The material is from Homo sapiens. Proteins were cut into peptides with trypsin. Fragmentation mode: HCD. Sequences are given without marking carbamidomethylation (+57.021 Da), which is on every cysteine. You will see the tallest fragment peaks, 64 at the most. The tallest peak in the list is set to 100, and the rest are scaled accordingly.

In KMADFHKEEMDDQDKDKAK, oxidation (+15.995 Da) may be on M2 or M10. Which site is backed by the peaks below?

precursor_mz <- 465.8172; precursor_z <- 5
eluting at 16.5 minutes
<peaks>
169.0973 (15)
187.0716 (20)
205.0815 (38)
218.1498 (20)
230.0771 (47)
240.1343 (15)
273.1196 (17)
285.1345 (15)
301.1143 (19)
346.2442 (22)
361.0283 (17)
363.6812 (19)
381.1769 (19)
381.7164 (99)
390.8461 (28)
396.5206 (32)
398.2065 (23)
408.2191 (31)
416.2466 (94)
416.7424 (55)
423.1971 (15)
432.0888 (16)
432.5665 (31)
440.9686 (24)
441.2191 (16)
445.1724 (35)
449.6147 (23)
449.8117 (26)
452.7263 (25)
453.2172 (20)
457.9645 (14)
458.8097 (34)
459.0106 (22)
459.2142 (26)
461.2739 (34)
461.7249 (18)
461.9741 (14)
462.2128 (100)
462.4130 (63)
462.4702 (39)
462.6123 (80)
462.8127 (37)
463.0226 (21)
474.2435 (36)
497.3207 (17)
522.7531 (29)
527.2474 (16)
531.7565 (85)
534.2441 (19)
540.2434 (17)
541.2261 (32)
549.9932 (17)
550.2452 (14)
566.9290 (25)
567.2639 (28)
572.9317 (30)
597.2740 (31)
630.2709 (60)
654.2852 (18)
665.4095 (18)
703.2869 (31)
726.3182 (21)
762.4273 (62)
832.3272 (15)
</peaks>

The modification is placed on M2, which gives KM(+15.99)ADFHKEEMDDQDKDKAK. What is seen for y14+++ at 572.9317, y10++ at 597.2740 and y12++ at 726.3182 fits M2 and does not fit M10.

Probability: 0.95
Peak annotations:
ion	m/z
p-H2O^5	462.2128
y9++	531.7565
p-NH3^5 M+1	462.6123
p-NH3^5	462.4130
p-NH3^5 M+2	462.8127
y8++	474.2435
b4-NH3	445.1724
y4	461.2739
b13+++	541.2261
y7-NH3++	408.2191
y10++	597.2740
y14+++	572.9317
y9-H2O++	522.7531
b4-CH4SO	398.2065
y3	346.2442
y12++	726.3182
y2	218.1498
y13+++	527.2474